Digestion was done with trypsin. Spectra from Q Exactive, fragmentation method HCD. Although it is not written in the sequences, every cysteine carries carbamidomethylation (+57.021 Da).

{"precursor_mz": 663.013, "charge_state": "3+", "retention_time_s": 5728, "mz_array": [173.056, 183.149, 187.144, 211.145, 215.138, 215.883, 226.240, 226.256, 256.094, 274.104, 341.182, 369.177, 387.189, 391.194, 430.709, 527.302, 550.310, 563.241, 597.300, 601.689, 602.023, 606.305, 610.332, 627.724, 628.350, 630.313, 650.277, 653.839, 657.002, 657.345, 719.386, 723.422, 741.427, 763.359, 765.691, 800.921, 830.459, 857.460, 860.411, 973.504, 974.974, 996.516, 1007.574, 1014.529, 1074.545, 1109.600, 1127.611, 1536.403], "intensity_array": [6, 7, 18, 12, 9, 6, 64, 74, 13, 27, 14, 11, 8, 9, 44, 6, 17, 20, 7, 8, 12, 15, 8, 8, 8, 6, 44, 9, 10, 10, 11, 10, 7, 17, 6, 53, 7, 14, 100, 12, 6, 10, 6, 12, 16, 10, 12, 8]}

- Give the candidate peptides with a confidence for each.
  * GDTIYIIHTLPLSGDESR	99%

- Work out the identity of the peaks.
  y8 (860.411) | y14^2+ (800.921) | y8^2+ (430.709) | y6 (650.277) | b3 (274.104) | y5 (563.241) | internal-TI-CO (187.144) | y7 (763.359) | y10 (1074.545) | y11^2+ (606.305) | y15^2+ (857.460) | b3-H2O (256.094) | y9 (973.504) | b9 (1014.529) | b10 (1127.611) | internal-LP (211.145) | b4-H2O (369.177) | y13^2+ (719.386) | p-H2O^3+ (657.002) | b9-H2O (996.516) | b10-H2O (1109.600) | y12-H2O^2+ (653.839) | y3 (391.194) | internal-TI (215.138) | b4 (387.189) | internal-LP-CO (183.149) | y11-H2O^2+ (597.300) | b2 (173.056) | internal-YIIH (527.302)